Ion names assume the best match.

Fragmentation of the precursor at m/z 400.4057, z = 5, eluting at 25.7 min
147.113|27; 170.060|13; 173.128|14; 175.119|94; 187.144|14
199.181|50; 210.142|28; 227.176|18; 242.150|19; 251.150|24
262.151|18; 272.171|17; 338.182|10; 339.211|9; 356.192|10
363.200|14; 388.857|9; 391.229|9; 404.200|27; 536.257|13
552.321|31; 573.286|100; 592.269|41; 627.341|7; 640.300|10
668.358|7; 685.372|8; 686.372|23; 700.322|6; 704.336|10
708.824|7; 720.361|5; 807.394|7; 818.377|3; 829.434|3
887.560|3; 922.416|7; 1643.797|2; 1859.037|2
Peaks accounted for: 175.119 = y_1, 262.151 = y_2, 363.200 = y_3, 592.269 = y_5, 720.361 = y_6, 807.394 = y_7, 404.200 = y_7^2, 922.416 = y_8, 388.857 = y_10^3, 640.300 = y_11^2, 708.824 = y_12^2, 242.150 = b_2, 356.192 = b_3, 700.322 = y_12-NH3^2, 338.182 = b_3-H2O
Proposed peptides:
1) LQNLLHDNKDSKDNTSR (0.99)
Modified residues: none
Formula: C81H136N28O31
Error: -0.3 ppm
Intensity explained: 40%
Source protein: BRCA1-associated RING domain protein 1 (Bard1, O70445)
Organism: Mus musculus
Residues whose order the peaks leave open: L1-Q2, N8-K9, D13-N14

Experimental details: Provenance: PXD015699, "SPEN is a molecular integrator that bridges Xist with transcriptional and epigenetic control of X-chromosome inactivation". Taxonomy: Mus musculus. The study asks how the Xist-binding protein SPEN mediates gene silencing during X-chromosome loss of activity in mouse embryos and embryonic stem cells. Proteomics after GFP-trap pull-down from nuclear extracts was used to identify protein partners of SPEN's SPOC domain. The sample: material: nuclear extract; extract: GFP-trap immunoprecipitate. The proteins had been digested by trypsin. The spectra come from Q Exactive HF-X, and fragmentation was by HCD.